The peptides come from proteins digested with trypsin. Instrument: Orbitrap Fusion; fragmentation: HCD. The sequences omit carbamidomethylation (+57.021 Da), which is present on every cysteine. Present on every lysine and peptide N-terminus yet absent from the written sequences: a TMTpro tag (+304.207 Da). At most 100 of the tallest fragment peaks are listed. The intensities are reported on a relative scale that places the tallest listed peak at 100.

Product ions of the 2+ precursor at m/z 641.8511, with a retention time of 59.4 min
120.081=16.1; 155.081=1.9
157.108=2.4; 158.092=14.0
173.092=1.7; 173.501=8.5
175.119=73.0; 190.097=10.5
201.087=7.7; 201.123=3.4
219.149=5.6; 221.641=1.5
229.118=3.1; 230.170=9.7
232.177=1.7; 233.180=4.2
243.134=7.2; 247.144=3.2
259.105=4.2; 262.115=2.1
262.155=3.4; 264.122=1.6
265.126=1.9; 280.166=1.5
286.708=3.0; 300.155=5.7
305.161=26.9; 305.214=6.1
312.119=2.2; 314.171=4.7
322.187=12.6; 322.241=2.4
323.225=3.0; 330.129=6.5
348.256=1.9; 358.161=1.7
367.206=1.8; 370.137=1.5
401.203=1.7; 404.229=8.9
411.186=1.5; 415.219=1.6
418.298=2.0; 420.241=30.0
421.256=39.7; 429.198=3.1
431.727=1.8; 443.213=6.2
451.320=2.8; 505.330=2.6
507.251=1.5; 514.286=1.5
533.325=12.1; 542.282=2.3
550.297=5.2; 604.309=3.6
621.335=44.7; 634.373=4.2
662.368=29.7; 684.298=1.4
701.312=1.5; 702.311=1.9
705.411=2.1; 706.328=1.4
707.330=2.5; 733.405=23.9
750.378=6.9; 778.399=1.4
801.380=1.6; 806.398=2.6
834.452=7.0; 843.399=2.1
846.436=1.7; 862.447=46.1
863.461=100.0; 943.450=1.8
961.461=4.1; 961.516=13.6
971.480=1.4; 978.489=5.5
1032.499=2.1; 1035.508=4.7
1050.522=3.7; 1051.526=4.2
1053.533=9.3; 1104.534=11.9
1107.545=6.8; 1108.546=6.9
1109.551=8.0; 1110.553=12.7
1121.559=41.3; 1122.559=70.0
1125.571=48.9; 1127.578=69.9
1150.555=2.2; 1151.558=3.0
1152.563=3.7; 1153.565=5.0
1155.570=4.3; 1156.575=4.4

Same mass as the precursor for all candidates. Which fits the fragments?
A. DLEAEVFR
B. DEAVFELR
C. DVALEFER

Option A, DLEAEVFR. The number of matched b and y ions is 13 for A, 3 for B and 3 for C.

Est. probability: 0.99
Peak assignments: F immonium at 120.08; y(1)-H2O+ at 157.11; y(1)-NH3+ at 158.09; internal EA-CO at 173.09; y(1)+ at 175.12; internal EA at 201.09; internal EV-CO at 201.12; internal VF-CO at 219.15; internal EV at 229.12; internal LE at 243.13; internal VF at 247.14; internal AEV at 300.16; y(2)-NH3+ at 305.16; intact tag at 305.21; internal EAE-H2O at 312.12; internal LEA at 314.17; y(2)+ at 322.19; internal EAE at 330.13; y(3)-NH3+ at 404.23; b(1)+ at 420.24; y(3)+ at 421.26; internal EAEV at 429.20; internal LEAE at 443.21; a(2)+ at 505.33; b(2)+ at 533.33; y(4)+ at 550.30; y(5)-NH3+ at 604.31; y(5)+ at 621.34; a(3)+ at 634.37; b(3)+ at 662.37; a(4)+ at 705.41; b(4)+ at 733.41; y(6)+ at 750.38; a(5)+ at 834.45; y(7)-NH3+ at 846.44; b(5)+ at 862.45; y(7)+ at 863.46; b(6)+ at 961.52